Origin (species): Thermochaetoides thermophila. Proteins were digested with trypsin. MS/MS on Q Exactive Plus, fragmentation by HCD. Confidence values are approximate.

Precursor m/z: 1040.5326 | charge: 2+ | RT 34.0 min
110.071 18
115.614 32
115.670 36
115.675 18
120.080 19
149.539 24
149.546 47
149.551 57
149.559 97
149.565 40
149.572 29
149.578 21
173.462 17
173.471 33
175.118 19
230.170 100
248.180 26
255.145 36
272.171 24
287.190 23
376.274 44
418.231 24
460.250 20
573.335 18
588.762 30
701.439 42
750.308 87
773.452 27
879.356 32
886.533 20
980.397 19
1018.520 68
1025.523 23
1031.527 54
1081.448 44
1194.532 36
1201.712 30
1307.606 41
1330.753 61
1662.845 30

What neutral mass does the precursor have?
(m/z − 1.00728) × 2 = 2079.051 Da.

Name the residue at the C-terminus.
It is arginine (R).

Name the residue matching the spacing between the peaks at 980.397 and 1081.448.
Gap 101.051: threonine (T), residue mass 101.048.

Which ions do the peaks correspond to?
175.118 = y1, 230.170 = whole tag, 255.145 = y2-NH3, 272.171 = y2, 287.190 = b1, 418.231 = b2, 460.250 = y4, 573.335 = y5, 750.308 = b5, 773.452 = y7, 879.356 = b6, 886.533 = y8, 980.397 = b7, 1031.527 = parent-H2O++, 1081.448 = b8, 1194.532 = b9, 1201.712 = y11, 1307.606 = b10, 1330.753 = y12, 1662.845 = y15

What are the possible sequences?
[TMT6plex]-GMGC[Carbamidomethyl]DETTLISILTSPR
Est. probability: 99%
Competing matches: none close

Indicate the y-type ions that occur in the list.
y1, y2, y4, y5, y7, y8, y11, y12 and y15.

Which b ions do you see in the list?
b1, b2, b5, b6, b7, b8, b9 and b10.